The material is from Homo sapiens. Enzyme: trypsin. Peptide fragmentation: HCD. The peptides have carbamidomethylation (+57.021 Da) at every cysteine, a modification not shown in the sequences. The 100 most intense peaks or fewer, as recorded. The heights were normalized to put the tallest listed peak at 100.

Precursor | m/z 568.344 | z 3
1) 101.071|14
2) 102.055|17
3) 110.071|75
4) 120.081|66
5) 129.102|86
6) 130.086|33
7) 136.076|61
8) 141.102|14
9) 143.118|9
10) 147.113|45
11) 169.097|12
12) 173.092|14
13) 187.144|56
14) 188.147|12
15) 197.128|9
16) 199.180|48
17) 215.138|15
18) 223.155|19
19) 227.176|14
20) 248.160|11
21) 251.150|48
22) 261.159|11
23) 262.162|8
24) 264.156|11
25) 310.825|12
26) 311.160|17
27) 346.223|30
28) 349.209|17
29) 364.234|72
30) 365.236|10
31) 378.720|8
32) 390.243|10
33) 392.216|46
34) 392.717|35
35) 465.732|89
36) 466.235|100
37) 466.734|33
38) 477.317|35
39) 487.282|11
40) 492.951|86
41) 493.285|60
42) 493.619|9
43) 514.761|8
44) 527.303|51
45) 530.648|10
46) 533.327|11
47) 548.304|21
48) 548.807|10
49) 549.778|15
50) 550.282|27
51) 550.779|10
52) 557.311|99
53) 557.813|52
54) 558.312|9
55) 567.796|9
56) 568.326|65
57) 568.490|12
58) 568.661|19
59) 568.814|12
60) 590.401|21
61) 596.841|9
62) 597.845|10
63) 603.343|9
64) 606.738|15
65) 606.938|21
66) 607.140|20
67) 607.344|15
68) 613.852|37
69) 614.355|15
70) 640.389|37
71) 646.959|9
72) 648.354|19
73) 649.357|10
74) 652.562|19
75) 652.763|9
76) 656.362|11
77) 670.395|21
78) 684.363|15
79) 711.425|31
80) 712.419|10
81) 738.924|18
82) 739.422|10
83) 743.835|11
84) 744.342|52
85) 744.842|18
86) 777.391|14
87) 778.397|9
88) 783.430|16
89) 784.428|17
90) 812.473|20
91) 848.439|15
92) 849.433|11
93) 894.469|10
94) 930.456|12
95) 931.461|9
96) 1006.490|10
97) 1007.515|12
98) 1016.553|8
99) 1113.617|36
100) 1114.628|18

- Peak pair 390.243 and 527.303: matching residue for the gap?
  Peak-to-peak difference 137.060; matches histidine (H), residue mass 137.059.

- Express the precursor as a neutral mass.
  The m/z less the proton mass (1.00728), all multiplied by 3, is 1702.010 Da.

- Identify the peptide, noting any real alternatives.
  1. LIHLIPGFTALHRSK, 99%

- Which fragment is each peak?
  557.311 y10++; 129.102 y1-H2O; 492.951 y13+++; 110.071 H immonium; 364.234 b3; 120.081 F immonium; 493.285 y13+++ isotope; 557.813 y10++ isotope; 527.303 y4; 199.180 a2; 147.113 y1; 640.389 y5; 613.852 y11++; 1113.617 y10; 477.317 b4; 130.086 y1-NH3; 711.425 y6; 346.223 b3-H2O; 590.401 b5; 548.304 y10-H2O++; 670.395 y12++; 812.473 y7; 738.924 y13++; 1114.628 y10 isotope; 614.355 y11++ isotope; 227.176 b2; 264.156 y4++; 530.648 y14+++; 739.422 y13++ isotope; 548.807 y10-H2O++ isotope; 390.243 y3; 365.236 b3 isotope; 558.312 y10++ 2nd isotope; 493.619 y13+++ 2nd isotope; 1016.553 y9